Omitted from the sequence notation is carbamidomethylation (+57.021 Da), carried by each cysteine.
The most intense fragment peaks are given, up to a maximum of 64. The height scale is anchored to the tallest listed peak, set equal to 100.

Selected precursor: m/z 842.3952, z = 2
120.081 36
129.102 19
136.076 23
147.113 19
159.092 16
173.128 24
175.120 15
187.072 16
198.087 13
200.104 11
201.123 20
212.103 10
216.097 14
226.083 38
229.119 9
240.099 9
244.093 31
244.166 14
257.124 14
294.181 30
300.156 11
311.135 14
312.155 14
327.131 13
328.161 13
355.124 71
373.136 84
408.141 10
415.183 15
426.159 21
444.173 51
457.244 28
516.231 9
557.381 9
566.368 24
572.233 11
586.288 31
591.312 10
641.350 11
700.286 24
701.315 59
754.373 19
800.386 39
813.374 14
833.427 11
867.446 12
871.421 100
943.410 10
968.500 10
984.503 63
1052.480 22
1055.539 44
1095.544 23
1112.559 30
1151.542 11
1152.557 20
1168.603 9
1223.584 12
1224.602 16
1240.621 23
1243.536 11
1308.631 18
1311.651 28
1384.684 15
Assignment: (fo)-NTEAQQIAVDEYFK [very likely, 85%]
Modifications: formylation on the N-terminus
Monoisotopic mass: 1682.7788 Da
Mass error: -1.7 ppm
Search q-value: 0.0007
Organism: Sordaria macrospora
Matched peaks:
120.081,F immonium
129.102,y1-H2O
136.076,Y immonium
147.113,y1
200.104,internal AQ
216.097,a2
226.083,b2-H2O
244.093,b2
257.124,internal QQ
294.181,y2
328.161,internal AQQ
355.124,b3-H2O
373.136,b3
408.141,internal DEY
415.183,internal AVDE
426.159,b4-H2O
444.173,b4
457.244,y3
572.233,b5
586.288,y4
700.286,b6
701.315,y5
800.386,y6
813.374,b7
871.421,y7
984.503,y8
1095.544,y9-NH3
1112.559,y9
1223.584,y10-NH3
1240.621,y10
1311.651,y11

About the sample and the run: The sample derives from Sordaria macrospora. Conditions of this sample: material: mycelium; medium: biomalt maize medium (BMM), liquid; time: 3 days growth; extract: anti-TagRFP-T pulldown, in-gel tryptic digest. The enzyme used for digestion was trypsin. MS used: Q Exactive HF. Fragments with a clear isotope pattern were recalculated as singly charged ions.